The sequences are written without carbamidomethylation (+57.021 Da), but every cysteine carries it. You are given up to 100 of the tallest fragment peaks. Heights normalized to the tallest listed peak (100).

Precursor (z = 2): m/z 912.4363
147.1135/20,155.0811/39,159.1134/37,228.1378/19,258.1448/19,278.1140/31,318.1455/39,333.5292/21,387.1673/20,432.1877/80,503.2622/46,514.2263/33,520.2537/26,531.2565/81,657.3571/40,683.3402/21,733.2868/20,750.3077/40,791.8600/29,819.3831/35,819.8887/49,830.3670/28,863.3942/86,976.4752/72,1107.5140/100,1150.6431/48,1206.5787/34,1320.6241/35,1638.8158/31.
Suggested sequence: SVPGYNVMILDDNMQK 0.99
Mods: none; Molecular formula: C78H126N20O26S2; Theoretical neutral mass: 1822.8594 Da; Precursor error: -0.7 ppm; Cleavages seen: 9 of 15
Assigned peaks: 147.11 y1, 155.08 internal PG, 159.11 a2, 258.14 y2-NH3, 278.11 internal YN, 318.15 internal PGY, 432.19 internal PGYN, 520.25 y4, 531.26 internal PGYNV, 733.29 y6-NH3, 750.31 y6, 819.38 y14(2+), 819.89 y14(2+) M+1, 863.39 y7, 976.48 y8, 1107.51 y9, 1206.58 y10, 1320.62 y11

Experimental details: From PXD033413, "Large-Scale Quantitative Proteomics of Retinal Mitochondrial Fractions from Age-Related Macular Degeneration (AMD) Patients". Sample origin: Homo sapiens. Recorded for this sample: material: retinal pigment epithelium, organelle-enriched fraction; clinical group: no AMD (Minnesota Grading System stage 1). Enzymatic digestion was performed using trypsin. Instrument: Orbitrap Fusion Lumos.